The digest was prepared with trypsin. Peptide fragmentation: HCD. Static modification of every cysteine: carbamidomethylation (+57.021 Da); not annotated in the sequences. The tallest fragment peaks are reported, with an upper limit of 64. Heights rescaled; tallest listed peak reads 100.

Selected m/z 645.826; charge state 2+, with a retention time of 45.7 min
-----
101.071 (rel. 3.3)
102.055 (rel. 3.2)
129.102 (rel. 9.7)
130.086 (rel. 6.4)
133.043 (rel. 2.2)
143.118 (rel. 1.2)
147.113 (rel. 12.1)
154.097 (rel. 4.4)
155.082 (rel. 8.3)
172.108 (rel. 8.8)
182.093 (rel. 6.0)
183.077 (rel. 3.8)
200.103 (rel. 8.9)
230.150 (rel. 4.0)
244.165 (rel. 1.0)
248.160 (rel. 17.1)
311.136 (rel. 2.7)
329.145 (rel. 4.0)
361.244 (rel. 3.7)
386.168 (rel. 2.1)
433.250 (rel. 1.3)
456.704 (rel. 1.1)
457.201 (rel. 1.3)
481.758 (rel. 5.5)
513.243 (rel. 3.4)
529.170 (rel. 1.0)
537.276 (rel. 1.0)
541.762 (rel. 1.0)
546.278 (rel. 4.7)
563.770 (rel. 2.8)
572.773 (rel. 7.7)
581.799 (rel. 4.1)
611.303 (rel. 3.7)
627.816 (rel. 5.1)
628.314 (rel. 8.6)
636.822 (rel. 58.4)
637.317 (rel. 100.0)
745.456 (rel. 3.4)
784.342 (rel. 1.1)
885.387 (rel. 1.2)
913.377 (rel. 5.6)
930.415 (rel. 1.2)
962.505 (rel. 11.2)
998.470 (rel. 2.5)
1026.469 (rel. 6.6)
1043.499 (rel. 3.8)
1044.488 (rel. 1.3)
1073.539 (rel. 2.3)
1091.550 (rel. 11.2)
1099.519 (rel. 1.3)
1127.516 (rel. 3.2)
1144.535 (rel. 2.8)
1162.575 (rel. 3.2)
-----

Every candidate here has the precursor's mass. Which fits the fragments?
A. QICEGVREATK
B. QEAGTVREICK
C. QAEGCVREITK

Result: C, QAEGCVREITK.

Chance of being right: 0.99
Fragment annotation:
mz,ion
101.071,a1
102.055,imm(E)
129.102,y1-H2O
130.086,y1-NH3
133.043,imm(C(cam))
147.113,y1
172.108,a2
182.093,b2-H2O
183.077,b2-NH3
200.103,b2
230.150,y2-H2O
248.160,y2
311.136,b3-H2O
329.145,b3
361.244,y3
386.168,b4
456.704,b8-H2O++
457.201,b8-NH3++
481.758,y8++
513.243,b9-H2O++
529.170,b5-NH3
537.276,y9-H2O++
546.278,y9++
563.770,b10-H2O++
572.773,b10++
581.799,y10++
636.822,precursor-H2O++
637.317,precursor-NH3++
745.456,y6
784.342,b7-NH3
913.377,b8-NH3
930.415,b8
962.505,y8
1026.469,b9-NH3
1043.499,b9
1073.539,y9-H2O
1091.550,y9
1127.516,b10-NH3
1144.535,b10
1162.575,y10